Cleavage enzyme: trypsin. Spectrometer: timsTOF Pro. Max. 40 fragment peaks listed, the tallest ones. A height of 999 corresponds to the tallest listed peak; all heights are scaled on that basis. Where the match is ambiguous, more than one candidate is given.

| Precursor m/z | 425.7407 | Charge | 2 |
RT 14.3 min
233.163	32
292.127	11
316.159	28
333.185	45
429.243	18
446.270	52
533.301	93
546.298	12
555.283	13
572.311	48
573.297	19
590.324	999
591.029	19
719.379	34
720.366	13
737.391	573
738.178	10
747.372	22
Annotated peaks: a2 at 233.163 | int FGS at 292.127 | y3-NH3 at 316.159 | y3 at 333.185 | y4-NH3 at 429.243 | y4 at 446.270 | y5 at 533.301 | y6-H2O at 572.311 | y6-NH3 at 573.297 | y6 at 590.324 | y7-H2O at 719.379 | y7-NH3 at 720.366 | y7 at 737.391
Peptide call: LFGSIGTR, 99%
Mods: none | Calculated mass: 849.4709 Da | Error: -4.7 ppm | Explained intensity: 96% | Bonds covered: 5 of 7 | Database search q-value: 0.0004 | Order not fixed by the main ion series: G6-R8